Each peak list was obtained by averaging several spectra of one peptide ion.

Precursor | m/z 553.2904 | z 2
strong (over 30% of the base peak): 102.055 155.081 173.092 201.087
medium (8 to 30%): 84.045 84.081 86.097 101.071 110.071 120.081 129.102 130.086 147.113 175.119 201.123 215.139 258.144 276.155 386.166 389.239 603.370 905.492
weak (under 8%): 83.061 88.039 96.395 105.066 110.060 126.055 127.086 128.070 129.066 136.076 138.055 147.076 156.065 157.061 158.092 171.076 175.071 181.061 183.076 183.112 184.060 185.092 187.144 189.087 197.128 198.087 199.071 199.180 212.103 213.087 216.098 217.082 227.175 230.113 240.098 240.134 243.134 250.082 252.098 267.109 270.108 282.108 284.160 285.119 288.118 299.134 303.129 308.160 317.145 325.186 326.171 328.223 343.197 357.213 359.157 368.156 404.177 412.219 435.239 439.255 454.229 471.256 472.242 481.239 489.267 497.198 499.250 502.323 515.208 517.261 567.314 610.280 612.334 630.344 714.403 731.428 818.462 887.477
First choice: AESSQTLLEK, 99%
Mods: none
Explained intensity: 73%
Bonds covered: 8 of 9
Order taken from the database: A1-E2
Fragment annotation: a2+ 173.092, imm E 102.055, b2+ 201.087, imm E-H2O 84.045, y1+ 147.113, imm L/I 86.097, y1-H2O+ 129.102, imm K-NH3 84.081, y3+ 389.239, y2-H2O+ 258.144, imm Q 101.071, y8+ 905.492, y2+ 276.155, y1-NH3+ 130.086, y5+ 603.370, TL internal 215.139, y4+ 502.323, SSQT internal 404.177, SQ internal 216.098, SQT-H2O internal 299.134, y7+ 818.462, QT-H2O internal 212.103, SS-CO internal 147.076, LE internal 243.134, TL-CO internal 187.144, SS internal 175.071, QT internal 230.113, SSQ-H2O internal 285.119, ES-H2O internal 199.071, SQT internal 317.145, y6-NH3+ 714.403, SS-H2O internal 157.061, y6+ 731.428, b3+ 288.118, b3-H2O+ 270.108, SSQ internal 303.129, TLL internal 328.223, LL internal 227.175, QTL-H2O internal 325.186, LL-CO internal 199.180, TL-H2O internal 197.128, y6-H2O++ 357.213, QTL internal 343.197, y8-H2O+ 887.477, SQ-H2O internal 198.087, ES internal 217.082, b2-H2O+ 183.076, ES-CO internal 189.087

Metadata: In terms of species, the sample is from Escherichia coli. The experiment used HCD for fragmentation.